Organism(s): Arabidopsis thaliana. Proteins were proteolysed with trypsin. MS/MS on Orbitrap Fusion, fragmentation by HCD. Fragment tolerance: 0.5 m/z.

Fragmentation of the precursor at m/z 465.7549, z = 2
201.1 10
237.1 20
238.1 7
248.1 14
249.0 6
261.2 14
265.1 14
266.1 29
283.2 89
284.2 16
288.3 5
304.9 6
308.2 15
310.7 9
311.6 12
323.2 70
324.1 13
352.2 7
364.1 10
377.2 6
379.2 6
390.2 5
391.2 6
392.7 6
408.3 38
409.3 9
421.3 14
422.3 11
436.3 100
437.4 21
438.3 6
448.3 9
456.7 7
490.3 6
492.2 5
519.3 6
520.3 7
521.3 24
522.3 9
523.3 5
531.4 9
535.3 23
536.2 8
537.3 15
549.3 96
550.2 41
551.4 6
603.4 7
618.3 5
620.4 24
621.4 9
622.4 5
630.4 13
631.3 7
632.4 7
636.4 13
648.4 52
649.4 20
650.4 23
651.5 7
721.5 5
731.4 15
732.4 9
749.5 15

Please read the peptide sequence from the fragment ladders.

The precursor at m/z 465.7549, charge 2+, has a neutral mass of 929.495 Da.

b ladder as read from the N-terminus, with a proton (1.007) as the base:
b 266.1: +265.1 = perhaps H + K/Q (order unknown)
b 323.2: +57.1 = G
b 436.3: +113.1 = L/I
b 549.3: +113.0 = L/I
b 648.4: +99.1 = V
b 749.5: +101.1 = T
Beyond the last b ion, up to the whole peptide (MH+, less water): 163.0 = Y

Result: [265.1]GLLVTY, incomplete where a mass is shown. Mass does not tell L from I, so L stands for either.

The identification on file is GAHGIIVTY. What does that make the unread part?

The gap of 265.1 is GAH, calculated 265.117.
Total: 929.497 Da calculated, 929.495 Da from the precursor.

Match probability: 99%
Assignments: b5 436.3, b6 549.3, y2 283.2, b4 323.2, b7 648.4, b6 M+1 550.2, b3 266.1, a6 521.3, a7 620.4, b5 M+1 437.4, b7 M+1 649.4, b8 749.5, b8-H2O 731.4, b3-H2O 248.1, y2-H2O 265.1, b7-H2O 630.4, b6-H2O 531.4, b8-H2O M+1 732.4, prec-H2O++ 456.7, b7-H2O M+1 631.3, a8 721.5